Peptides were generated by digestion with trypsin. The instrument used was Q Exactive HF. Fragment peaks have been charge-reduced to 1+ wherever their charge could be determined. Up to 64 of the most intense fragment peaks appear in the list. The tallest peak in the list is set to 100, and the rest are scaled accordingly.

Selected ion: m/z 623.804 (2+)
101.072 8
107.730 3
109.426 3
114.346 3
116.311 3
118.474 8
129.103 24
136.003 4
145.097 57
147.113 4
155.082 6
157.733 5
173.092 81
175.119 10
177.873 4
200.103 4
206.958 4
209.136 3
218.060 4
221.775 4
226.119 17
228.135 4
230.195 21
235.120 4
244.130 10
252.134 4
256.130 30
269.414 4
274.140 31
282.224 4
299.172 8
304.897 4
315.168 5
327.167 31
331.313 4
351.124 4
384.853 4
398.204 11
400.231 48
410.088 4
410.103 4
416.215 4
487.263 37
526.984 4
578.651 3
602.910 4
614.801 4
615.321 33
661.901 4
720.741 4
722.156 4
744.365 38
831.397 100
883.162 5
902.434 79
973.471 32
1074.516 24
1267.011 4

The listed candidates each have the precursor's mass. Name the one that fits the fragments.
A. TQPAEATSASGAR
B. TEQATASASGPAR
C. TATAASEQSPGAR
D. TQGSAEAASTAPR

C, which is TATAASEQSPGAR.

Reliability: 99%
Fragment matches:
immonium Q 101.072
a2 145.097
b2-H2O 155.082
b2 173.092
y1 175.119
internal-PGA 226.119
internal-ATA 244.130
b3-H2O 256.130
b3 274.140
internal-ATAA 315.168
b4-H2O 327.167
b5-H2O 398.204
y4 400.231
b5 416.215
y5 487.263
parent-H2O(2+) 614.801
y6 615.321
y7 744.365
y8 831.397
y9 902.434
y10 973.471
y11 1074.516